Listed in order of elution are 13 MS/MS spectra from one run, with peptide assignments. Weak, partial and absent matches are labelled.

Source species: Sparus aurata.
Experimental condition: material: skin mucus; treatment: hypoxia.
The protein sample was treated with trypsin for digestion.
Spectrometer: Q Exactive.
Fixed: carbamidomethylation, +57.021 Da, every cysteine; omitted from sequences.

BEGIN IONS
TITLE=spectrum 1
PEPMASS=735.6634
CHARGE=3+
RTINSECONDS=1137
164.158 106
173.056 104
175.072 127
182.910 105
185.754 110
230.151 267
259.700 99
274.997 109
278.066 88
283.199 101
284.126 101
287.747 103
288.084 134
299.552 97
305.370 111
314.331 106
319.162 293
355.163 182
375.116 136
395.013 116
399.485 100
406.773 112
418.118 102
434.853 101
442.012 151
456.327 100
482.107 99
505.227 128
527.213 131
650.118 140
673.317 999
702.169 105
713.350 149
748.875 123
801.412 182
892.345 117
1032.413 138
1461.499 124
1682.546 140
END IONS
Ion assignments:
- 319.162: y3 +GDK
- 505.227: y5 +AD
- 673.317: y7 +PA
- 801.412: y8 +K
- 173.056: b2 +N[+0.9840]G
- 288.084: b3 +D
- 375.116: b4 +S
- 1032.413: b10
- 748.875: y15-17^2
- 284.126: PDA internal
- 355.163: PDAA internal
- 527.213: PAADGD internal
Call: N[+0.9840]GDSSETKPDAAETKPAADGDK, probability 0.90
Monoisotopic mass: 2203.9717 Da
Precursor error: -1.5 ppm

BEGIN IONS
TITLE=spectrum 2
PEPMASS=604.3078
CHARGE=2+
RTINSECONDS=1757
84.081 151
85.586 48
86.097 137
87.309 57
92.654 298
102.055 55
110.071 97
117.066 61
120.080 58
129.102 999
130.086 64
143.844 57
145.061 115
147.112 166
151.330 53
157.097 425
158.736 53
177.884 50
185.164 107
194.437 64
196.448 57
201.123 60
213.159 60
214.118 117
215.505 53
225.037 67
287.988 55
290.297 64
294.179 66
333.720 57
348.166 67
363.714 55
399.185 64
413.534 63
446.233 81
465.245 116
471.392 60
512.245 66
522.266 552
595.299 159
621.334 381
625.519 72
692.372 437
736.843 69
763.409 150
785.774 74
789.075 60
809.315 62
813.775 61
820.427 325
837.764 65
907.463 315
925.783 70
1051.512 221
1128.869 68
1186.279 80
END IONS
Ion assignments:
- 147.112: y1 +K
- 294.179: y2 +F
- 465.245: y5 +GGG
- 522.266: y6 +G
- 621.334: y7 +V
- 692.372: y8 +A
- 763.409: y9 +A
- 820.427: y10 +G
- 907.463: y11 +S
- 1051.512: y13 +GS
- 157.097: b2 +GV
- 214.118: b3 +G
- 130.086: y1-17
- 129.102: a2
- 595.299: precursor-18^2
- 117.066: GS-28 internal
- 145.061: GS internal
- 84.081: Imm-K-17
- 120.080: Imm-F
Call: GVGSSGAAVGGGGFK, probability 0.99
Monoisotopic mass: 1206.5993 Da
Precursor error: +1.4 ppm

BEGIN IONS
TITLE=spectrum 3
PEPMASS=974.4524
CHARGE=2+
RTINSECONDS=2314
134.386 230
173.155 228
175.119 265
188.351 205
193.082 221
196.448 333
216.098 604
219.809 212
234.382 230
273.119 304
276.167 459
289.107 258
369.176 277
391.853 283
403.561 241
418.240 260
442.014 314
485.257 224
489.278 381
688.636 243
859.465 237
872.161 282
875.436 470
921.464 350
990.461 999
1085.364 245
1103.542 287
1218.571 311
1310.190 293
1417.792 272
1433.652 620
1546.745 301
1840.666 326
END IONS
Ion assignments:
- 175.119: y1 +R
- 276.167: y2 +T
- 418.240: y4 +AA
- 489.278: y5 +A
- 875.436: y9
- 990.461: y10 +N[+0.9840]
- 1103.542: y11 +L
- 1218.571: y12 +D
- 1433.652: y14 +SQ
- 1546.745: y15 +L
- 216.098: b2 +SQ
- 273.119: b3 +G
Call: SQGELSQDLN[+0.9840]GNSQAAATR, probability 0.99
Monoisotopic mass: 1946.8930 Da
Precursor error: -1.4 ppm

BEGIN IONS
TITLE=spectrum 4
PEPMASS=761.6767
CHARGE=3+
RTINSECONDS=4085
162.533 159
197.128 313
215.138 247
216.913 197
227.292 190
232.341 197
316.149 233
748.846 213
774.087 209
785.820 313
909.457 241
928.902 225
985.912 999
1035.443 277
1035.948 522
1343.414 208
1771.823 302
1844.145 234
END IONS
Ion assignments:
- 748.846: y14^2
- 1035.948: y20^2
Call: NPSSEPSSLTSSPCGSPSPNHR picked at isotope +1, probability 0.60

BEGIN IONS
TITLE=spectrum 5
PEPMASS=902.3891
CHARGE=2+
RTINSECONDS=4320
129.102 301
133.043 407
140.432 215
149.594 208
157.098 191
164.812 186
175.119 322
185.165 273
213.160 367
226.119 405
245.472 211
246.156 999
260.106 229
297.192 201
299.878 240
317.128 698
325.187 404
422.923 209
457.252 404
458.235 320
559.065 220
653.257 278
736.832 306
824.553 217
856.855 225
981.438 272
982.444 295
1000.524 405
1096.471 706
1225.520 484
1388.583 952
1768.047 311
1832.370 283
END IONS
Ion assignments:
- 175.119: y1 +R
- 246.156: y2 +A
- 458.235: y4 +PN[+0.9840]
- 982.444: y8
- 1096.471: y9 +N
- 1225.520: y10 +E
- 1388.583: y11 +Y
- 157.098: b2 +GV
- 317.128: b3 +C
- 129.102: a2
- 260.106: VC internal
- 133.043: Imm-C(cam)
Call: GVCVYENTEYMPN[+0.9840]AR, probability 0.60; GVCVYEN[+0.9840]TEYMPNAR, probability 0.35
The peaks do not settle the modification site.

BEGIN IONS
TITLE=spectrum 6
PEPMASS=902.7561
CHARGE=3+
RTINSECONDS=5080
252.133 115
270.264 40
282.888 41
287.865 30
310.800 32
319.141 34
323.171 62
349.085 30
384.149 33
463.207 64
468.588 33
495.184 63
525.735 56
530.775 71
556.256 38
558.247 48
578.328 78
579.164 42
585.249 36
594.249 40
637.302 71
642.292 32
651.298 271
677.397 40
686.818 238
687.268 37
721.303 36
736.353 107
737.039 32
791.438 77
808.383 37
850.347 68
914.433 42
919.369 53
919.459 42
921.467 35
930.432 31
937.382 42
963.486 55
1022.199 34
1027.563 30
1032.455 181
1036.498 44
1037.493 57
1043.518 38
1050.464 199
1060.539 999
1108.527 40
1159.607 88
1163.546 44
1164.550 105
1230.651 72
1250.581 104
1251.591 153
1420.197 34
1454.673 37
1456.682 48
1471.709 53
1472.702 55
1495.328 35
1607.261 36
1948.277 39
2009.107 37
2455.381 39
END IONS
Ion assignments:
- 921.467: y7
- 1164.550: y20^2
- 651.298: b5
- 1471.709: b13
- 736.353: b13^2
- 1472.702: b13 M+1
Call: FMVLCGDLVHAMPDTPFREGQER picked at isotope +1, probability 0.25; RNGRCSCLHSWIGLSCQEGTVTK, probability 0.10
Another sequence also explains some of the peaks.

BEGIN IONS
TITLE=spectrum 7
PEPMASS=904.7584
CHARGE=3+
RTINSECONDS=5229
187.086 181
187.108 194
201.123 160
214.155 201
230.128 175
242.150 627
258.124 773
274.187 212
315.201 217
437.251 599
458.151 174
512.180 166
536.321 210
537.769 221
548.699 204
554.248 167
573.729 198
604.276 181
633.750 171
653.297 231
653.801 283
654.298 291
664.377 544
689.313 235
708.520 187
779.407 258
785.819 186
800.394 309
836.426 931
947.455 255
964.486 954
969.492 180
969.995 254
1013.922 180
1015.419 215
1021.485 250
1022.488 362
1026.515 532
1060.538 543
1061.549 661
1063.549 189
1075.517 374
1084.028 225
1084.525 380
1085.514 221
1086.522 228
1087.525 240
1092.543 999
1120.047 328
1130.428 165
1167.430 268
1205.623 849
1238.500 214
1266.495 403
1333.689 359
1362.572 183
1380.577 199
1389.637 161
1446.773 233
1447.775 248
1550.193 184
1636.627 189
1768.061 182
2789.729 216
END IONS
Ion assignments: no assignments
Call: none found

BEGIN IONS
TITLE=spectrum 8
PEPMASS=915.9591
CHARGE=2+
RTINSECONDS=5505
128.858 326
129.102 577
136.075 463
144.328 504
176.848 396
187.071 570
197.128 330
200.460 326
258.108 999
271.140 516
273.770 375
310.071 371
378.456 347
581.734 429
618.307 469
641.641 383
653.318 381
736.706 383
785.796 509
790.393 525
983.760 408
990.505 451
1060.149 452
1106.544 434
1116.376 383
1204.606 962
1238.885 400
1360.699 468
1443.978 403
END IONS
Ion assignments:
- 618.307: y6
- 790.393: y8 +TA
- 990.505: y10 +SI
- 1204.606: y12 +VD
- 1360.699: y14 +GV
- 187.071: b2 +DA
- 258.108: b3 +A
- 271.140: VNG internal
Call: DAAVNGVVDSITAN[+0.9840]GVAKE, probability 0.80

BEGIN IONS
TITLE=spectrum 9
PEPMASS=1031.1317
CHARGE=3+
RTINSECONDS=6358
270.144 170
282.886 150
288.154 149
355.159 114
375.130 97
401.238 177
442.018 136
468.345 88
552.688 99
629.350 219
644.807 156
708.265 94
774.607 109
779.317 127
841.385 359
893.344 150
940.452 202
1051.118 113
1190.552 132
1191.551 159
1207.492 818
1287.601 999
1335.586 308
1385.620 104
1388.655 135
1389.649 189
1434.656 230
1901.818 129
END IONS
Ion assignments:
- 841.385: y8
- 940.452: y9 +V
- 1190.552: y11 +SY
- 1287.601: y12 +P
- 1388.655: y13 +T
- 1901.818: b17
- 708.265: b6-18
- 893.344: b8-18
- 1191.551: y11 M+1
- 1389.649: y13 M+1
Call: QTSMN[+0.9840]YNAYGLESSRTPSYVSCSFGGVK, probability 0.25; QTSMNYN[+0.9840]AYGLESSRTPSYVSCSFGGVK, probability 0.20; QTSMNYNAYGLESSRTPSYVSCSFGGVK picked at isotope +1, probability 0.10
A deamidated peptide is hard to tell from a heavier isotope of the unmodified one.

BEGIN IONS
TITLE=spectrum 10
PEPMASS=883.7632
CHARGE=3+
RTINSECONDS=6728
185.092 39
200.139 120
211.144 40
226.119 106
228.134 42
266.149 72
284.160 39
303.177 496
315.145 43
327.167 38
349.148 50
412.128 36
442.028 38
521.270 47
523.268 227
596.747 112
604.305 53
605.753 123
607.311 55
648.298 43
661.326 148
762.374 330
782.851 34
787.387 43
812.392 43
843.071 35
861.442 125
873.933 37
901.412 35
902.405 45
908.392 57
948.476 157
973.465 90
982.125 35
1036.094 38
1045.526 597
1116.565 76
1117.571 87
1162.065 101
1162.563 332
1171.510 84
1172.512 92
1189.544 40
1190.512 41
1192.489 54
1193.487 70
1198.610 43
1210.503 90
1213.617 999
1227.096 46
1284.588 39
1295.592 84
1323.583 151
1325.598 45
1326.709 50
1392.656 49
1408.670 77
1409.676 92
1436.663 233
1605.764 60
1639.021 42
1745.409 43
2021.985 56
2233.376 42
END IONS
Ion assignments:
- 303.177: y3 +GAR
- 604.305: y6 +SVD
- 661.326: y7 +G
- 762.374: y8 +T
- 861.442: y9 +V
- 948.476: y10 +S
- 1045.526: y11 +P
- 523.268: y11^2
- 1116.565: y12 +A
- 1213.617: y13 +P
- 607.311: y13^2
- 1326.709: y14 +L
- 1162.065: y23^2
- 327.167: b3 +TPQ
- 901.412: b8
- 1210.503: b11 +AE[+21.9819]S
- 1323.583: b12 +I
- 1436.663: b13 +L
- 1192.489: b11-18
- 1295.592: a12
- 1408.670: a13
- 185.092: PS internal
- 211.144: LP internal
- 226.119: PQ internal
- 266.149: PAP internal
- 284.160: PSV internal
- 1117.571: y12 M+1
- 1193.487: b11-18 M+1
- 1409.676: a13 M+1
Call: TPQPSQFDAESILPAPSVTGSVDGAR and a sodium ion in place of a proton (+21.982 Da), position not fixed by the fragments, probability 0.90

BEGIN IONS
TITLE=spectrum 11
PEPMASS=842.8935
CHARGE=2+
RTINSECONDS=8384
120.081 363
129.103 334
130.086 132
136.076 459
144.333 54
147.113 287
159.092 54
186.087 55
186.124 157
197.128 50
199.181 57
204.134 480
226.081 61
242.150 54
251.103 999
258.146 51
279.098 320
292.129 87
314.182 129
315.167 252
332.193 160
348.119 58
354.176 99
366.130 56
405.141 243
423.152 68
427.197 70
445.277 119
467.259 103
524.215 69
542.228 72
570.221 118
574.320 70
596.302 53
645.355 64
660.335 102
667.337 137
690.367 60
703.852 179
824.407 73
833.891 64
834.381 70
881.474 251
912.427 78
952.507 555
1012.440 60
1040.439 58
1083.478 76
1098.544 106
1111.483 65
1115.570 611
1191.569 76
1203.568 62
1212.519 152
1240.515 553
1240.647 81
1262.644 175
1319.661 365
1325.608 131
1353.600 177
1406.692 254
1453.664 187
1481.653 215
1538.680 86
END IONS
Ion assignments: no assignments
Call: unassigned

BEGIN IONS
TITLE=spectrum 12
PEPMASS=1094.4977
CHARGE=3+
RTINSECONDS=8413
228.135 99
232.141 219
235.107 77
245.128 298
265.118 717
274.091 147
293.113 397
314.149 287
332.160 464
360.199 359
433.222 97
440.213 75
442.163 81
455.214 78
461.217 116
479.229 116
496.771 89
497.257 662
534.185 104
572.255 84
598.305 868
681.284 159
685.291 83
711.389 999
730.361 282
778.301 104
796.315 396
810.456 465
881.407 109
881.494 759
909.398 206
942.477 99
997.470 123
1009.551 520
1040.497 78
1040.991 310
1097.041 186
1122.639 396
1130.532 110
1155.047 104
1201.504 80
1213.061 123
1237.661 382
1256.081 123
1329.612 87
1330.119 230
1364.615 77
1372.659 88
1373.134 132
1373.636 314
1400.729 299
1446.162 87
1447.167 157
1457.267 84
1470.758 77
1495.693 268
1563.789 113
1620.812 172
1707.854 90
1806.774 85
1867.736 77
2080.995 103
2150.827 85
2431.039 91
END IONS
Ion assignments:
- 232.141: y2 +GR
- 360.199: y3 +Q
- 497.257: y4 +H
- 598.305: y5 +T
- 711.389: y6 +L
- 810.456: y7 +V
- 881.494: y8 +A
- 1009.551: y9 +Q
- 1122.639: y10 +L
- 1237.661: y11 +D
- 1400.729: y12 +Y
- 1563.789: y13 +Y
- 1620.812: y14 +G
- 1707.854: y15 +S
- 1040.991: y19^2
- 1155.047: y21^2 +DI
- 1256.081: y23^2 +SD
- 1329.612: y24^2 +F
- 1373.134: y25^2 +S
- 293.113: b2 +YE
- 1201.504: b10
- 496.771: y9-17^2
- 1364.615: y25-17^2
- 265.118: a2
- 235.107: FS internal
- 245.128: PF internal
- 314.149: PFS-18 internal
- 332.160: PFS internal
- 442.163: YYD internal
- 479.229: PFSF internal
- 681.284: PFSFSD internal
- 1330.119: y24^2 M+1
- 1373.636: y25^2 M+1
Call: YEPFSFSDDIGSN[+0.9840]NSGYYDLQAVLTHQGR, probability 0.50; YEPFSFSDDIGSNN[+0.9840]SGYYDLQAVLTHQGR, probability 0.40
The peaks do not settle the modification site.

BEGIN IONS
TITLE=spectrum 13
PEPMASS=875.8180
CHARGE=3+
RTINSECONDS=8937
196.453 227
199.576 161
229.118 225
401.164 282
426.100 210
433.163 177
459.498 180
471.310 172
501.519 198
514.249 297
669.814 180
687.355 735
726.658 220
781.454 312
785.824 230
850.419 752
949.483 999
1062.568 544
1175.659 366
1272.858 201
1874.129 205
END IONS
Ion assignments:
- 687.355: y5
- 850.419: y6 +Y
- 949.483: y7 +V
- 1062.568: y8 +I
- 1175.659: y9 +L
- 229.118: b2 +ID
- 514.249: b5 +VGE
- 401.164: DVGE internal
Call: IDVGEIGPQ[+0.9840]ALSRLLIVYPWTQR, probability 0.65; IDVGEIGPQALSRLLIVYPWTQR picked at isotope +1, probability 0.25
A deamidated peptide is hard to tell from a heavier isotope of the unmodified one.